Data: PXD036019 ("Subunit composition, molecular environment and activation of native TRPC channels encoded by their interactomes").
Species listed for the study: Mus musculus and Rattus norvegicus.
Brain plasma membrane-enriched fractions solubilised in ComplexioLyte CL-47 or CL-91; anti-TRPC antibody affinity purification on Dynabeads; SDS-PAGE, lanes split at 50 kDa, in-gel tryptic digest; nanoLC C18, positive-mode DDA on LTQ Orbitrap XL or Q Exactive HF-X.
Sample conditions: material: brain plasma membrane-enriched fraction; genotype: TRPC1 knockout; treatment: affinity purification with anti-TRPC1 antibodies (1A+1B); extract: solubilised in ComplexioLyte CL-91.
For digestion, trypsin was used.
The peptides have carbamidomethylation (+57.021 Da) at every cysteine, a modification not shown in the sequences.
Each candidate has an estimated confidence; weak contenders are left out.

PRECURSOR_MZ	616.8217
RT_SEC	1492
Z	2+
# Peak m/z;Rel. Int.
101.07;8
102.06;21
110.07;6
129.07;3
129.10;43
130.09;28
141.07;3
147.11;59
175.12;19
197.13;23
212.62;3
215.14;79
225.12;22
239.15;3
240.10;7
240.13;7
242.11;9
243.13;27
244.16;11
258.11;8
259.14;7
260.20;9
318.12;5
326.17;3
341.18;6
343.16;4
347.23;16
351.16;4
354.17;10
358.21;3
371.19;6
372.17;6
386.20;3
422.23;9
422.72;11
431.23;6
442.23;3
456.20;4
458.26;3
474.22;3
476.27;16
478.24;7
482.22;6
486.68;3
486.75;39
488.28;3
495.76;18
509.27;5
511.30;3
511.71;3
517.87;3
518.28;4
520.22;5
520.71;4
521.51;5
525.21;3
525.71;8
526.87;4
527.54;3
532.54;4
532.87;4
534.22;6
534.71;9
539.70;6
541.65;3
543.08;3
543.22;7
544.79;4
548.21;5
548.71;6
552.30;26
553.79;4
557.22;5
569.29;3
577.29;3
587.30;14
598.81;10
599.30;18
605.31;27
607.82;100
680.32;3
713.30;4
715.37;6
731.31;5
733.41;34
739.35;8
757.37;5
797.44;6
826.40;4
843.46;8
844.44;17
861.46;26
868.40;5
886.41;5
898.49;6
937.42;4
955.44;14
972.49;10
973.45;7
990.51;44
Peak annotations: 101.07 (immonium Q); 102.06 (a(1)); 129.10 (y(1)-H2O); 130.09 (y(1)-NH3); 147.11 (y(1)); 215.14 (a(2)); 225.12 (b(2)-H2O); 240.10 (EQ-H2O internal); 243.13 (b(2)); 258.11 (EQ internal); 260.20 (y(2)); 347.23 (y(3)); 354.17 (b(3)-H2O); 358.21 (y(6)-H2O 2+); 371.19 (LEQ internal); 372.17 (b(3)); 386.20 (EQK internal); 422.23 (y(7)-H2O 2+); 422.72 (y(7)-NH3 2+); 431.23 (y(7) 2+); 458.26 (y(4)-H2O); 474.22 (KEES internal); 476.27 (y(4)); 482.22 (b(4)-H2O); 486.75 (y(8)-H2O 2+); 495.76 (y(8) 2+); 552.30 (y(9) 2+); 587.30 (y(5)-H2O); 605.31 (y(5)); 607.82 (precursor-H2O 2+); 733.41 (y(6)); 739.35 (b(6)-H2O); 757.37 (b(6)); 843.46 (y(7)-H2O); 844.44 (y(7)-NH3); 861.46 (y(7)); 868.40 (b(7)-H2O); 886.41 (b(7)); 955.44 (b(8)-H2O); 972.49 (y(8)-H2O); 973.45 (b(8)); 990.51 (y(8))
Best candidate: ELEQKEESIK - confident, 99%
Calculated monoisotopic mass: 1231.6296 Da
Precursor error: -0.6 ppm
Intensity explained: 72%
Bond coverage: 9 of 9
Order not fixed by the main ion series: none